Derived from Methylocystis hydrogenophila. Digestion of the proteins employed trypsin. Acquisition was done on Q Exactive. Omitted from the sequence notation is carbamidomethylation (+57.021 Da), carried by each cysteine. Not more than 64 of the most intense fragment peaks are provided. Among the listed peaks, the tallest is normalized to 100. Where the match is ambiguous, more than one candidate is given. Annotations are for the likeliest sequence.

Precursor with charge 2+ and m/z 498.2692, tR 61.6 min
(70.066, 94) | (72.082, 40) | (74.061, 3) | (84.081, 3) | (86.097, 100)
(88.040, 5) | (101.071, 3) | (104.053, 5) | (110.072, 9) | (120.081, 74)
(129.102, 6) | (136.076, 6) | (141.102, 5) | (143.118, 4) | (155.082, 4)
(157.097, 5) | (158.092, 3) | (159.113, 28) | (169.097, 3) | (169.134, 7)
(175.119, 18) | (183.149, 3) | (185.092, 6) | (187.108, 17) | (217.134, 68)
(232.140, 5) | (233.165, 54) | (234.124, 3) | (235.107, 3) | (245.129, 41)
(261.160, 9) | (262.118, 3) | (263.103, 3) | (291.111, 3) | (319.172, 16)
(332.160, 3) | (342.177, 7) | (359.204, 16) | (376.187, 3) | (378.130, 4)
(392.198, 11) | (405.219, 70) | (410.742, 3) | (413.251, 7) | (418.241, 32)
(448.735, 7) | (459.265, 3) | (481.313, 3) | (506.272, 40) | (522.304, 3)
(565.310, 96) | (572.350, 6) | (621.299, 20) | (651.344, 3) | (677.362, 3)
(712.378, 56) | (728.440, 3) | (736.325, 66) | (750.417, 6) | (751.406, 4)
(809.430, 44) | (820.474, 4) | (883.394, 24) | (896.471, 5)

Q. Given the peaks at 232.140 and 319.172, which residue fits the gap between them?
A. The two peaks differ by 87.032; this matches serine (S), residue mass 87.032.

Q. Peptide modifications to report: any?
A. No.

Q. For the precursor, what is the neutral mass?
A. Multiplying (m/z − 1.00728) by 2 gives a neutral mass of 994.524 Da.

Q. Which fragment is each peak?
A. [(175.12, "y1+ +R"), (232.14, "y2+ +G"), (319.17, "y3+ +S"), (418.24, "y4+ +V"), (565.31, "y5+ +F"), (712.38, "y6+ +F"), (809.43, "y7+ +P"), (405.22, "y7++"), (896.47, "y8+ +S"), (448.74, "y8++"), (187.11, "b2+ +VS"), (677.36, "b6+"), (158.09, "y1-NH3+"), (169.10, "b2-H2O+"), (159.11, "a2+"), (157.10, "internal SP-CO"), (185.09, "internal SP"), (217.13, "internal PF-CO"), (245.13, "internal PF"), (332.16, "internal SPF"), (392.20, "internal PFF"), (70.07, "imm. P"), (72.08, "imm. V"), (120.08, "imm. F")]

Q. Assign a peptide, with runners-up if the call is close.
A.
1. VSPFFVSGR | 99%